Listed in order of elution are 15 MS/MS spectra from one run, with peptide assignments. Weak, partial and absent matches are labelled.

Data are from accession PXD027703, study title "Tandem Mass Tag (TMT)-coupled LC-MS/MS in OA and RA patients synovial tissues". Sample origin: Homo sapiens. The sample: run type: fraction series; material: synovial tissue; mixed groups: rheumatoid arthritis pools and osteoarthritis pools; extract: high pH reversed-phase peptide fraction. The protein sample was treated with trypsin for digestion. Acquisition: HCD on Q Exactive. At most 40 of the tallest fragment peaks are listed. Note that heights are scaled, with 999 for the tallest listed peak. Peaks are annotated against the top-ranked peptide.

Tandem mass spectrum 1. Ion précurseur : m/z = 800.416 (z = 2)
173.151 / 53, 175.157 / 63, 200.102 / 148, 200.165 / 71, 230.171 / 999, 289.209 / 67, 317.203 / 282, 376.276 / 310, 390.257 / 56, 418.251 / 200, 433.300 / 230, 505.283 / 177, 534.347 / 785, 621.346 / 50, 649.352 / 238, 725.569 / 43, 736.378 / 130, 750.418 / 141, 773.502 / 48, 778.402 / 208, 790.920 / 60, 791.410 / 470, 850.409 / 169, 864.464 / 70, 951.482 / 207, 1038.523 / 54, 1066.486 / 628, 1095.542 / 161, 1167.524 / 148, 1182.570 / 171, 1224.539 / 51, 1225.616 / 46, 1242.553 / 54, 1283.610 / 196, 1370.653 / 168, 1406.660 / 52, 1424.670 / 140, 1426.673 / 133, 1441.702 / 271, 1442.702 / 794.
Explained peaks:
* 230.171 = intact tag
* 289.209 = a(1)+
* 317.203 = b(1)+
* 376.276 = y(1)+
* 390.257 = a(2)+
* 418.251 = b(2)+
* 433.300 = y(2)+
* 505.283 = b(3)+
* 534.347 = y(3)+
* 736.378 = b(6)+
* 750.418 = y(5)+
* 791.410 = p-H2O++
* 850.409 = b(7)+
* 864.464 = y(6)+
* 951.482 = y(7)+
* 1038.523 = y(8)+
* 1066.486 = b(9)+
* 1095.542 = y(9)+
* 1167.524 = b(10)+
* 1182.570 = y(10)+
* 1224.539 = b(11)+
* 1283.610 = y(11)+
Candidates, best first:
* [TMT6plex]-STSGSSNTDTGK[TMT6plex] (confidence 0.99)
Elemental formula: C58[13C]8H112N16[15N]2O27
Theoretical neutral mass: 1598.8153 Da
Protein: Non-selective voltage-gated ion channel VDAC2 (VDAC2, P45880)
Taxon: Homo sapiens
Order not fixed by the main ion series: T8-D9

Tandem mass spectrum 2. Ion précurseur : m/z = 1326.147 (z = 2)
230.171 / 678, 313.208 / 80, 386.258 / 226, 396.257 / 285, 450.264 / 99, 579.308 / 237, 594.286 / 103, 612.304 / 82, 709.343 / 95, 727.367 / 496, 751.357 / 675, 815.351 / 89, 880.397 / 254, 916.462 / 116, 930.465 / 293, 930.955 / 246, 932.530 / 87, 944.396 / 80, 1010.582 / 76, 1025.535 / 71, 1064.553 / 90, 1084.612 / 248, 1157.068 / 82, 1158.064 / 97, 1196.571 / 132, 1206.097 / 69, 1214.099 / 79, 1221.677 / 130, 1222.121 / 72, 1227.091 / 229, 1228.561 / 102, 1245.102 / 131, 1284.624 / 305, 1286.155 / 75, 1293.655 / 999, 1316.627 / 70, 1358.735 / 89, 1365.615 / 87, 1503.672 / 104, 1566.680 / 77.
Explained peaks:
* 230.171 = intact tag
* 450.264 = b(2)-CH4SO+
* 579.308 = b(3)-CH4SO+
* 612.304 = y(7)-H2O+
* 709.343 = y(8)-H2O+
* 727.367 = y(8)+
* 751.357 = b(5)-CH4SO+
* 815.351 = b(5)+
* 880.397 = b(6)-CH4SO+
* 944.396 = b(6)+
* 1084.612 = y(9)+
* 1221.677 = y(10)+
* 1316.627 = p-H2O++
* 1358.735 = y(11)+
* 1365.615 = b(11)-CH4SO+
* 1566.680 = b(12)+
Candidates, best first:
* [TMT6plex]-M[Oxidation]HEGDEGPGHHHK[TMT6plex]PGLGEGTP via the M+1 peak (confidence 0.90)
Elemental formula: C107[13C]8H174N32[15N]2O36S
Theoretical neutral mass: 2649.2760 Da
Protein: Protein S100-A9 (S100A9, P06702)
Taxon: Homo sapiens
Order not fixed by the main ion series: M1-D5, G7-H10, P14-P21

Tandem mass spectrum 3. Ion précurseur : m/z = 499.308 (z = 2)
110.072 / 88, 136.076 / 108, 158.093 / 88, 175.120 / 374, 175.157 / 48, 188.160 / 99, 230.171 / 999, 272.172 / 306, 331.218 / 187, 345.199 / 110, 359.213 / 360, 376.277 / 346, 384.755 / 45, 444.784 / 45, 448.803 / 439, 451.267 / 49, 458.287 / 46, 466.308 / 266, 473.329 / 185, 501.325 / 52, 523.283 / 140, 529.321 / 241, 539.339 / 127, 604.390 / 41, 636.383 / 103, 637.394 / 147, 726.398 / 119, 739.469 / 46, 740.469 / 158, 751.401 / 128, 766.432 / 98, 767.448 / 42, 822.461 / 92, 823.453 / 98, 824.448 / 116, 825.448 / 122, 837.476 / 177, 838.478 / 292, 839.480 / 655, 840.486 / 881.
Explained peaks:
* 158.093 = y(1)-NH3+
* 175.120 = y(1)+
* 230.171 = intact tag
* 331.218 = a(1)+
* 359.213 = b(1)+
* 451.267 = y(4)-NH3+
* 458.287 = b(2)+
* 501.325 = a(3)+
* 529.321 = b(3)+
* 539.339 = y(5)+
Candidates, best first:
* [TMT6plex]-EVAPPVR via the M+1 peak (confidence 0.90)
Elemental formula: C42[13C]4H78N11[15N]O12
Theoretical neutral mass: 995.5967 Da
Protein: Titin (TTN, Q8WZ42)
Taxon: Homo sapiens
Order not fixed by the main ion series: P4-V6

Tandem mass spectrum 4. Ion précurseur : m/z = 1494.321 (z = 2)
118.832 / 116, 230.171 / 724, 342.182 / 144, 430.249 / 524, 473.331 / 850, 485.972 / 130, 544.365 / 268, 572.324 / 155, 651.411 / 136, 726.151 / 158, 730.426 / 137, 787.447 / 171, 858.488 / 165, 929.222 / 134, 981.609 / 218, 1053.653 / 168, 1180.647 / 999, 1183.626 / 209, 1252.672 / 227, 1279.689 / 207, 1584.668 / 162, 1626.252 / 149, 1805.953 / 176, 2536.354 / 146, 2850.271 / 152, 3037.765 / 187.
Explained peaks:
* 230.171 = intact tag
* 430.249 = b(2)+
* 473.331 = y(2)+
* 544.365 = y(3)+
* 730.426 = y(5)+
* 787.447 = y(6)+
* 858.488 = y(7)+
* 981.609 = b(5)+
* 1180.647 = y(11)+
* 1805.953 = b(13)+
Candidates, best first:
* [TMT6plex]-AEPPK[TMT6plex]APEQEQAAPGPAAGGEAPK[TMT6plex] via the M+2 peak (confidence 0.90)
Elemental formula: C123[13C]12H216N31[15N]3O41
Theoretical neutral mass: 2984.6176 Da
Protein: Brain acid soluble protein 1 (BASP1, P80723)
Taxon: Homo sapiens
Order not fixed by the main ion series: A1-E2, P3-K5, A6-A13, P14-A17, G20-E21, P23-K24

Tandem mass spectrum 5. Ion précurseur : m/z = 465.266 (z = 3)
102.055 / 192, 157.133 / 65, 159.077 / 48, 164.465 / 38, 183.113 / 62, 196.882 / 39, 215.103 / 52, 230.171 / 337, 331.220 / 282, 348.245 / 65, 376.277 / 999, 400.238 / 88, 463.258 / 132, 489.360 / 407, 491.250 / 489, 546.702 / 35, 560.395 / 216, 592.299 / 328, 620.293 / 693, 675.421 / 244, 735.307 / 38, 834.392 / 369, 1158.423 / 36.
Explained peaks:
* 102.055 = imm E
* 215.103 = internal VD
* 230.171 = intact tag
* 331.220 = b(1)+
* 376.277 = y(1)+
* 463.258 = a(2)+
* 489.360 = y(2)+
* 491.250 = b(2)+
* 560.395 = y(3)+
* 592.299 = a(3)+
* 620.293 = b(3)+
* 675.421 = y(4)+
* 834.392 = b(5)+
Candidates, best first:
* [TMT6plex]-TC[Carbamidomethyl]EVDALK[TMT6plex] (confidence 0.99)
Elemental formula: C54[13C]8H106N12[15N]2O19S
Theoretical neutral mass: 1392.7688 Da
Protein: Vimentin (VIM, P08670)
Taxon: Homo sapiens
Order not fixed by the main ion series: none

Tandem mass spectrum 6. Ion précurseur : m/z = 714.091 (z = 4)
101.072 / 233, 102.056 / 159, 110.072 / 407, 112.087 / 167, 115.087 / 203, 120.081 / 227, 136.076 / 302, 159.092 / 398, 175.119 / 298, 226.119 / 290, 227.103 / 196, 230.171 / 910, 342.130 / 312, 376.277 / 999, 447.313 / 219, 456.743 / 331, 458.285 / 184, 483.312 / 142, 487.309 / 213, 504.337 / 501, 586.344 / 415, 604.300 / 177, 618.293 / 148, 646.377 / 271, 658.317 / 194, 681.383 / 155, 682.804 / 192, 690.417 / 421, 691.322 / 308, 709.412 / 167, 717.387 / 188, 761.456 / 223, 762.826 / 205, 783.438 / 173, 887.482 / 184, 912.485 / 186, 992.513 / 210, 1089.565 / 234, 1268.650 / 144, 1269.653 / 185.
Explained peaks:
* 101.072 = imm Q
* 102.056 = imm E
* 110.072 = imm H
* 136.076 = imm Y
* 159.092 = imm W
* 226.119 = internal PQ
* 227.103 = internal PE
* 230.171 = intact tag
* 342.130 = internal PED
* 376.277 = y(1)+
* 456.743 = b(6)++
* 483.312 = b(3)+
* 487.309 = y(2)-NH3+
* 504.337 = y(2)+
* 618.293 = b(8)++
* 646.377 = b(4)+
* 682.804 = b(9)++
* 690.417 = y(3)+
* 761.456 = y(4)+
* 762.826 = b(10)++
* 783.438 = b(5)+
* 912.485 = b(6)+
Candidates, best first:
* [TMT6plex]-GPVYHEYC[Carbamidomethyl]EC[Carbamidomethyl]PEDPQAWQK[TMT6plex] via the M+2 peak (confidence 0.99)
Elemental formula: C121[13C]8H185N29[15N]2O38S2
Theoretical neutral mass: 2850.3147 Da
Protein: Protein O-glucosyltransferase 3 (POGLUT3, Q7Z4H8)
Taxon: Homo sapiens
Order not fixed by the main ion series: G1-V3, Y7-C8, P11-Q15

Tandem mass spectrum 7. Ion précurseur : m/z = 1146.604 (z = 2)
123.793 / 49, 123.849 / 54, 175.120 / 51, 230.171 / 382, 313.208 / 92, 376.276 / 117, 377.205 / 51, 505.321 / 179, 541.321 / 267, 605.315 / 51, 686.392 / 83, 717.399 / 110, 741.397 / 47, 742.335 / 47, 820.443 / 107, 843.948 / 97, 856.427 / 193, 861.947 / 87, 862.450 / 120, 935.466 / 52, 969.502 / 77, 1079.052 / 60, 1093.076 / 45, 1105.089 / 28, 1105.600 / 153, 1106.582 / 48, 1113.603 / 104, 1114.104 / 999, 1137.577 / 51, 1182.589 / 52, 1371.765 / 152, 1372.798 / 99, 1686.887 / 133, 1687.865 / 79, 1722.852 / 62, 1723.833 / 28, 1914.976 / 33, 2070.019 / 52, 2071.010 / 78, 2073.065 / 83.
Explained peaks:
* 230.171 = intact tag
* 376.276 = y(1)+
* 377.205 = b(1)+
* 505.321 = y(2)+
* 541.321 = b(3)-CH4SO+
* 605.315 = b(3)+
* 686.392 = y(10)++
* 717.399 = y(4)+
* 741.397 = b(5)-CH4SO+
* 843.948 = y(13)++
* 856.427 = b(6)-CH4SO+
* 969.502 = b(7)-CH4SO+
* 1114.104 = p-CH4SO++
* 1137.577 = p-NH3++
* 1371.765 = y(10)+
* 1686.887 = y(13)+
* 1914.976 = y(15)+
Candidates, best first:
* [TMT6plex]-M[Oxidation]LDAEDIVNTARPDEK[TMT6plex] via the M+1 peak (confidence 0.75)
* anything else (confidence 0.25)

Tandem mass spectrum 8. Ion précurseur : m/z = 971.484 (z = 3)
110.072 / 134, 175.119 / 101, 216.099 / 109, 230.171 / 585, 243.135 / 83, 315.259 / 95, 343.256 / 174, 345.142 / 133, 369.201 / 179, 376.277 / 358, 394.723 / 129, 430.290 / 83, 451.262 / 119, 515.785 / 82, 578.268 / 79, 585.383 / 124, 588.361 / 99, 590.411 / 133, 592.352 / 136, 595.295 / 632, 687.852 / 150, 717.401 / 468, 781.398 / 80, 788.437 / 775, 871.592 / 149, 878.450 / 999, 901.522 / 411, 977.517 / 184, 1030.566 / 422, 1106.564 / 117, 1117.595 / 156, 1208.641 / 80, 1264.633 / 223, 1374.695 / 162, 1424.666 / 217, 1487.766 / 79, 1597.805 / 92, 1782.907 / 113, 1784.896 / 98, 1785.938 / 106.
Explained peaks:
* 110.072 = imm H
* 376.277 = y(1)+
* 394.723 = b(4)++
* 451.262 = b(5)++
* 515.785 = b(6)++
* 788.437 = b(4)+
* 901.522 = b(5)+
* 1030.566 = b(6)+
* 1117.595 = b(7)+
* 1784.896 = b(13)+
Candidates, best first:
* [TMT6plex]-QHHRLESRYSSSSGGSYEEEK[TMT6plex] via the M+1 peak (confidence 0.75)
* anything else (confidence 0.25)

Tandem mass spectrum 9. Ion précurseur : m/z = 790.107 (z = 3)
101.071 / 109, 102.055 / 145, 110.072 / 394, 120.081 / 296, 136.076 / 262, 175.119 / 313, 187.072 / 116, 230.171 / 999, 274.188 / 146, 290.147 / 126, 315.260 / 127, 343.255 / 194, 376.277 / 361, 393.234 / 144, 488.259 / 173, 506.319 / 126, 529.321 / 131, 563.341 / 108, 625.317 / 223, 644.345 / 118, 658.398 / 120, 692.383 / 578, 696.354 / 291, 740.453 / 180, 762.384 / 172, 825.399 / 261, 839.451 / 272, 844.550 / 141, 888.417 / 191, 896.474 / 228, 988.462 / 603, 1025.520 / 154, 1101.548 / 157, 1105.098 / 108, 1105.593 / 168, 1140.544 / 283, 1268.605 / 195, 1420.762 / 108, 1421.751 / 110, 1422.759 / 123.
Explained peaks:
* 101.071 = imm Q
* 102.055 = imm E
* 136.076 = imm Y
* 230.171 = intact tag
* 315.260 = a(1)+
* 343.255 = b(1)+
* 376.277 = y(1)+
* 529.321 = b(3)+
* 644.345 = b(4)+
* 696.354 = b(8)-NH3++
* 740.453 = y(8)++
* 762.384 = b(9)++
* 844.550 = y(5)+
* 888.417 = b(6)+
Candidates, best first:
* [TMT6plex]-LADDEDYK[TMT6plex]DIQNLK[TMT6plex] via the M+1 peak (confidence 0.85)
* anything else (confidence 0.15)
Elemental formula: C96[13C]12H174N21[15N]3O34
Theoretical neutral mass: 2366.2938 Da
Protein: Spectrin alpha chain, erythrocytic 1 (SPTA1, P02549)
Taxon: Homo sapiens
Order not fixed by the main ion series: A2-D3, E5-D6, Y7-D9, I10-L13

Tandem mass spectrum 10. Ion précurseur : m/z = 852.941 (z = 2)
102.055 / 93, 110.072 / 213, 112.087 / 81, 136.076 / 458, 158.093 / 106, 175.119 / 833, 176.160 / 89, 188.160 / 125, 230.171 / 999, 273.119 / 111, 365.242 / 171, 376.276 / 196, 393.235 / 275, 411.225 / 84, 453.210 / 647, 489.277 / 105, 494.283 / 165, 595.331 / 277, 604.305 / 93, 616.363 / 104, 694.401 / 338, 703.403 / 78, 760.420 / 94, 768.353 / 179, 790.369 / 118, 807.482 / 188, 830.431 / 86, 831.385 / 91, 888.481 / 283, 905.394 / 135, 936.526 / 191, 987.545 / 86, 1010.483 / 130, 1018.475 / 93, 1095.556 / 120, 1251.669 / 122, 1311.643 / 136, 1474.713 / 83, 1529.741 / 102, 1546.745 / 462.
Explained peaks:
* 102.055 = imm E
* 112.087 = imm R-NH3
* 136.076 = imm Y
* 158.093 = y(1)-NH3+
* 175.119 = y(1)+
* 230.171 = intact tag
* 273.119 = y(2)-NH3+
* 365.242 = a(1)+
* 393.235 = b(1)+
* 453.210 = y(3)+
* 494.283 = b(2)+
* 595.331 = b(3)+
* 694.401 = b(4)+
* 768.353 = y(6)+
* 807.482 = b(5)+
* 936.526 = b(6)+
* 1010.483 = y(8)+
* 1251.669 = b(9)+
* 1311.643 = y(11)+
Candidates, best first:
* [TMT6plex]-YTTVLETVDYDR via the M+1 peak (confidence 0.99)
Elemental formula: C73[13C]4H119N16[15N]O26
Theoretical neutral mass: 1702.8617 Da
Protein: Nebulin (NEB, P20929)
Taxon: Homo sapiens
Order not fixed by the main ion series: T7-D9, Y10-D11

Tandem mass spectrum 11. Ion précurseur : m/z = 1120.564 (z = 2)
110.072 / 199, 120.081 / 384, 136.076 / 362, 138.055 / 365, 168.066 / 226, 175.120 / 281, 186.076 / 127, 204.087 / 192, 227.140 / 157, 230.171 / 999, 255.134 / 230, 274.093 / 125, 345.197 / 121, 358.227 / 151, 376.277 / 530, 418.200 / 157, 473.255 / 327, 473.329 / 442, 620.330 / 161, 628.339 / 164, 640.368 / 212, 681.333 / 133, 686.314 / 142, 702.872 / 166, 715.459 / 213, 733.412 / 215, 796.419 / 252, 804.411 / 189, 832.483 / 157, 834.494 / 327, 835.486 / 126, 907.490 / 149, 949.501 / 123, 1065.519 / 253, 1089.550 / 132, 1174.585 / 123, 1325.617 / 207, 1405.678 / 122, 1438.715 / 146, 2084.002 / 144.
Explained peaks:
* 175.120 = y(1)+
* 230.171 = intact tag
* 1174.585 = y(11)-CH4SO+
Candidates, best first:
* [TMT6plex]-SAQAQMRAMLDQLM[Oxidation]GTSR (confidence 0.20)
* [TMT6plex]-DLTEIQC[Carbamidomethyl]DMSDVN[Deamidated]LK[TMT6plex] (confidence 0.20)
* anything else (confidence 0.60)

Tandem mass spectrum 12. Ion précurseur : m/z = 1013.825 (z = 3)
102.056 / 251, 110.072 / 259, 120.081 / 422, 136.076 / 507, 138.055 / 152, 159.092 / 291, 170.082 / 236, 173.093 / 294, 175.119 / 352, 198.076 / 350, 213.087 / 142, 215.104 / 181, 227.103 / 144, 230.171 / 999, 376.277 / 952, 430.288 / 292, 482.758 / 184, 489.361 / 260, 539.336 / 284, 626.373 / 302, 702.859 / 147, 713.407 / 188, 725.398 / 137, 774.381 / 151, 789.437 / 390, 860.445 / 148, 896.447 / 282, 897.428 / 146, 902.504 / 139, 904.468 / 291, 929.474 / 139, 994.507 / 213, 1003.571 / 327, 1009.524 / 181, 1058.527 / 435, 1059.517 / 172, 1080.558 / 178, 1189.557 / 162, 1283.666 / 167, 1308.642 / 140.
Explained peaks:
* 102.056 = imm E
* 136.076 = imm Y
* 230.171 = intact tag
* 376.277 = y(1)+
* 430.288 = b(2)+
* 539.336 = y(2)+
* 626.373 = y(3)+
* 713.407 = b(5)+
* 789.437 = y(4)+
* 929.474 = b(7)+
* 1003.571 = y(6)+
* 1058.527 = b(8)+
* 1189.557 = b(9)+
Candidates, best first:
* [TMT6plex]-SLPGESEEMM[Oxidation]EEVDQVTLYSYK[TMT6plex] via the M+1 peak (confidence 0.75)
* [TMT6plex]-SLPGESEEMM[Oxidation]EEVDQ[Deamidated]VTLYSYK[TMT6plex] (confidence 0.20)
* [TMT6plex]-SLPGESEEM[Oxidation]MEEVDQVTLYSYK[TMT6plex] via the M+1 peak (confidence 0.05)
Protein: Inter-alpha-trypsin inhibitor heavy chain H2 (ITIH2, P19823)
Taxon: Homo sapiens

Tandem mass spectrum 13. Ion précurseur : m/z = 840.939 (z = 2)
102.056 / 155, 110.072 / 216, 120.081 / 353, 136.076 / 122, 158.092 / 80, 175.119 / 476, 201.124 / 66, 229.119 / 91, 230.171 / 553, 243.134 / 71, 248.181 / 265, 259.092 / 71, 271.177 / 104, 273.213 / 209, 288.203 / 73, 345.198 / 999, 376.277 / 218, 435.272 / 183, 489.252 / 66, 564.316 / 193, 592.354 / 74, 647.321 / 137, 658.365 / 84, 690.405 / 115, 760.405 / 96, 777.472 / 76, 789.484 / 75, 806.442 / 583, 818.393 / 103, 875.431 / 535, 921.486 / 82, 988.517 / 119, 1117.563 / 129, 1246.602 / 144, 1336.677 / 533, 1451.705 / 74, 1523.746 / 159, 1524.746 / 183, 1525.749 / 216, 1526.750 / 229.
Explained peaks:
* 102.056 = imm E
* 120.081 = imm F
* 158.092 = y(1)-NH3+
* 175.119 = y(1)+
* 201.124 = internal LD-CO
* 229.119 = internal LD
* 230.171 = intact tag
* 243.134 = internal LE
* 259.092 = internal EE
* 271.177 = y(2)-NH3+
* 288.203 = y(2)+
* 345.198 = b(1)+
* 435.272 = y(3)+
* 489.252 = b(3)+
* 564.316 = y(4)+
* 647.321 = b(5)+
* 760.405 = b(6)+
* 806.442 = y(6)+
* 875.431 = b(7)+
* 988.517 = b(8)+
* 1117.563 = b(9)+
* 1246.602 = b(10)+
* 1336.677 = y(12)+
Candidates, best first:
* [TMT6plex]-N[Deamidated]GSGTLDLEEFLR (confidence 0.99)
Elemental formula: C70[13C]4H118N17[15N]O26
Theoretical neutral mass: 1679.8569 Da
Protein: Calcyphosin (CAPS, Q13938)
Taxon: Homo sapiens
Order not fixed by the main ion series: G2-S3, G4-T5

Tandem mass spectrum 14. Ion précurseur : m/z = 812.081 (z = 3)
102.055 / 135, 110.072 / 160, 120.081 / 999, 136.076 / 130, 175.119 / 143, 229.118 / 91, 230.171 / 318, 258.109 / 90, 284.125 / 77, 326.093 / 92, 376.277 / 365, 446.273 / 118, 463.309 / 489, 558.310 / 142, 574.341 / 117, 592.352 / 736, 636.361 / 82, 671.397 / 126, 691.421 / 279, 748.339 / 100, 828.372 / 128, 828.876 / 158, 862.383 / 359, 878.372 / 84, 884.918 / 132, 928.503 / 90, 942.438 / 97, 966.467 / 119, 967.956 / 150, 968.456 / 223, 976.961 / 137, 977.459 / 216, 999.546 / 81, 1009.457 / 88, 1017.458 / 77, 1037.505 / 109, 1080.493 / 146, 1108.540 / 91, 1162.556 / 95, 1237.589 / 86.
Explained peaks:
* 102.055 = imm E
* 175.119 = y(1)+
* 230.171 = intact tag
* 558.310 = b(3)+
* 671.397 = b(4)+
* 928.503 = b(6)+
* 999.546 = b(7)+
* 1037.505 = y(17)++
Candidates, best first:
* [TMT6plex]-EQALQEAM[Oxidation]EQLEQLELER via the M+2 peak (confidence 0.60)
* anything else (confidence 0.40)

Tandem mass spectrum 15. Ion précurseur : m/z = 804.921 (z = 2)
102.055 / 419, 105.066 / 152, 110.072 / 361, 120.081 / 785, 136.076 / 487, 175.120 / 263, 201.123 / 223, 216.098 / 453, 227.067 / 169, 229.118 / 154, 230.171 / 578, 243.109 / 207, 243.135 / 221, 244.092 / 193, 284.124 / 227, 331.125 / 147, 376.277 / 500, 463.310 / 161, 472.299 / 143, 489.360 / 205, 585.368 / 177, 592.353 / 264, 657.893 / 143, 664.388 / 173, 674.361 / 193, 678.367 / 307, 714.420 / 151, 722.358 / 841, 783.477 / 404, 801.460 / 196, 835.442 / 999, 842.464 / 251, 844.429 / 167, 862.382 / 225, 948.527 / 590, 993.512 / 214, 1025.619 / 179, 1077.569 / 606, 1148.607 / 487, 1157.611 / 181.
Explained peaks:
* 102.055 = imm E
* 120.081 = imm F
* 230.171 = intact tag
* 243.109 = y(2)-H2O+
* 244.092 = y(2)-NH3+
* 331.125 = y(3)-NH3+
* 722.358 = b(4)+
* 835.442 = b(5)+
* 948.527 = b(6)+
* 1077.569 = b(7)+
* 1148.607 = b(8)+
Candidates, best first:
* [TMT6plex]-FESEILEAISQN (confidence 0.80)
* anything else (confidence 0.20)